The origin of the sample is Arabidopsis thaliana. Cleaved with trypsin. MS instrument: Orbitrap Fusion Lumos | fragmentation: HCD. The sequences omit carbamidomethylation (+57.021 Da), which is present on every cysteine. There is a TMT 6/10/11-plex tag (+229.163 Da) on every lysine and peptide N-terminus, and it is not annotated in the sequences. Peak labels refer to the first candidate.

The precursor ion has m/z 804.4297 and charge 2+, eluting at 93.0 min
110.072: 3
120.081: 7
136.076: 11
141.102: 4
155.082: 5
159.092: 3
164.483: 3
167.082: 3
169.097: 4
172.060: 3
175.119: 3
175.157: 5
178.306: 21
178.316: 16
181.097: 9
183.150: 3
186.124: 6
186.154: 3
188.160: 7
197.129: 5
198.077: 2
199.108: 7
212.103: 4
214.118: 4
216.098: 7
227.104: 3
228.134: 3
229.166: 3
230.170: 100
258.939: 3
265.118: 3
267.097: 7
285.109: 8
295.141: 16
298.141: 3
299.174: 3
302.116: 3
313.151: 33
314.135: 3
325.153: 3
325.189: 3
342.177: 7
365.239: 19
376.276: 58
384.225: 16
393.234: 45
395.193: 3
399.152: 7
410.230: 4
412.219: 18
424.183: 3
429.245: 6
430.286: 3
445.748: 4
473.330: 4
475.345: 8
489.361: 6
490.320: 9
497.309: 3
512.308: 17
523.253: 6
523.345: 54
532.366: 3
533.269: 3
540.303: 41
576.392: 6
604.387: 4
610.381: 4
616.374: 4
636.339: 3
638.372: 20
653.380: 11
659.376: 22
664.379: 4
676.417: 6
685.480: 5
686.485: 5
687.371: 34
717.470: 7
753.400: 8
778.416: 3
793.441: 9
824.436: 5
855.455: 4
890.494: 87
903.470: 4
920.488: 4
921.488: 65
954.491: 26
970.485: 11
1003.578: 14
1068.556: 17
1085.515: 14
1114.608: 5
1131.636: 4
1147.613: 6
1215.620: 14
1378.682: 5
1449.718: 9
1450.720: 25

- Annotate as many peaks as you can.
  376.276 y1 +K; 523.345 y2 +F; 638.372 y3 +D; 753.400 y4 +D; 824.436 y5 +A; 921.488 y6 +P; 1068.556 y7 +F; 1215.620 y8 +F; 393.234 b1 +Y; 540.303 b2 +F; 687.371 b3 +F; 855.455 b5 +PA; 970.485 b6 +D; 1085.515 b7 +D; 903.470 y6-18; 365.239 a1; 512.308 a2; 659.376 a3; 141.102 internal PA-28; 169.097 internal PA; 399.152 internal PADD; 120.081 F immonium; 136.076 Y immonium; 230.170 tag ion

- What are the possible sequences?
    YFFPADDFK - confident

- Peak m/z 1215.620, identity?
  m/z 1215.620, ion y8, the last 8 residues (FFPADDFK), charge 1+.

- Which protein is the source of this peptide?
  HXXXD-type acyl-transferase family protein (At3g50270, A0A384L9F6), residues 130 to 138 (not unique: other genes encoding it, 3).

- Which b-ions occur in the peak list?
  b1, b2, b3, b5, b6 and b7.

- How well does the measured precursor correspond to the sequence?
  The theoretical m/z is 804.4291, which gives an error of +0.7 ppm.